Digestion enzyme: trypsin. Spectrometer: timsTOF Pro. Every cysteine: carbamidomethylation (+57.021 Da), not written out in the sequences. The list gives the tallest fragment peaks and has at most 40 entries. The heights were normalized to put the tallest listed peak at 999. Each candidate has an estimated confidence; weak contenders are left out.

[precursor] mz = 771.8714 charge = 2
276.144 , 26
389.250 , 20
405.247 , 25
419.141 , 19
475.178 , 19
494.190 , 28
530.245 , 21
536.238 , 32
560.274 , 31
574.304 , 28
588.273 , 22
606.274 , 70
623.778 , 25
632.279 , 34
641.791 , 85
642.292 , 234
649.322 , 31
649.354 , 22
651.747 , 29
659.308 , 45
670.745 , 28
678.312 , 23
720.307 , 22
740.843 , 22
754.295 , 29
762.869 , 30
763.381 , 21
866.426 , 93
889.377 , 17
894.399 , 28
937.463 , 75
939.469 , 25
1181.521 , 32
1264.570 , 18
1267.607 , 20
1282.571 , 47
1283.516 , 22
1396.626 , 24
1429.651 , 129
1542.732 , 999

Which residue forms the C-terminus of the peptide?
Lysine (K)

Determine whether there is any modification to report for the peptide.
No, none.

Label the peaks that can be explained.
ion	m/z
b5-18	588.273
b5	606.274
y11^2+	641.791
b6-18	659.308
prec-18^2+	762.869
y7	866.426
b8	889.377
y8	937.463
y10	1181.521
y11-18	1264.570
b11	1267.607
y11	1282.571
b12	1396.626
y12	1429.651
prec	1542.732

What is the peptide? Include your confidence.
LFTDEAPDSYKEK (99%)

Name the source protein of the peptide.
Glutamine--tRNA ligase (BKM63_06090, A0A1J7BUR3), residues 480 to 492 (shared; other genes: 1).